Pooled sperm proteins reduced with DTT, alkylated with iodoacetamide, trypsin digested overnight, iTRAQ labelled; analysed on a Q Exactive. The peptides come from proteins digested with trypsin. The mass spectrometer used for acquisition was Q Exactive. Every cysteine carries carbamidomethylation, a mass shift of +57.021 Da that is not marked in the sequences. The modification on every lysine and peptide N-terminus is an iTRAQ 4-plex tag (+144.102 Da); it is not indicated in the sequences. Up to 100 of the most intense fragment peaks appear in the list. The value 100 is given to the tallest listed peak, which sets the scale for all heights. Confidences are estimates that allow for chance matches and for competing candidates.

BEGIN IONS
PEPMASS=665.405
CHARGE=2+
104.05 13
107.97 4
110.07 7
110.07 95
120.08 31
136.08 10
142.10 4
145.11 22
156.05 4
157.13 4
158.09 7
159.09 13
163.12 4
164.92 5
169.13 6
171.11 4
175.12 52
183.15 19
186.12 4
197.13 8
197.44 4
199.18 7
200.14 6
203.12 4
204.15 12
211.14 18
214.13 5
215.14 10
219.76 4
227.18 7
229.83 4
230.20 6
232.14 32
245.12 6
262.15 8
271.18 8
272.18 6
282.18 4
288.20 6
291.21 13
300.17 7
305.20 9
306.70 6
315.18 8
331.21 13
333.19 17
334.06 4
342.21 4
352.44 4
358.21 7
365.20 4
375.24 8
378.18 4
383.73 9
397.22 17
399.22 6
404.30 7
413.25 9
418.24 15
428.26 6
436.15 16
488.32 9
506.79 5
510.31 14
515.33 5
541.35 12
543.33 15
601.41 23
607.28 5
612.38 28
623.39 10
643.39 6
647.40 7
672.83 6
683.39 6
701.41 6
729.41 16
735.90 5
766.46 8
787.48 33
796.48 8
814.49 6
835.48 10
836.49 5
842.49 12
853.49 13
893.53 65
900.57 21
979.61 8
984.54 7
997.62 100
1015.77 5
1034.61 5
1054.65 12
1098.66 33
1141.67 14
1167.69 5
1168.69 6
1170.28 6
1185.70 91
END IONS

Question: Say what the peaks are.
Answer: 145.11 = intact tag | 158.09 = y1-NH3 | 159.09 = Imm-W | 175.12 = y1 | 204.15 = a1 | 232.14 = b1 | 245.12 = y2-NH3 | 262.15 = y2 | 305.20 = a2 | 315.18 = b2-H2O | 333.19 = b2 | 358.21 = y3-NH3 | 375.24 = y3 | 397.22 = internal PLW | 413.25 = internal LWL | 488.32 = y4 | 510.31 = internal PLWL | 515.33 = a4 | 543.33 = b4 | 601.41 = y5 | 623.39 = internal PLWLL | 701.41 = a5 | 729.41 = b5 | 787.48 = y6 | 814.49 = a6 | 842.49 = b6 | 900.57 = y7 | 979.61 = y8-H2O | 997.62 = y8 | 1098.66 = y9

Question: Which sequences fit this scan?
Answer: STPLWLLLSR
How sure: 99%

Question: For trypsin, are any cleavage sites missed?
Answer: Zero missed sites.

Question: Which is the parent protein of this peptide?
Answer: Pre-mRNA-processing factor 6 (Prpf6, Q91YR7), residues 742 to 751.

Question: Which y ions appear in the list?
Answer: y1, y2, y3, y4, y5, y6, y7, y8 and y9.

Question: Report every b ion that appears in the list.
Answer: b1, b2, b4, b5 and b6.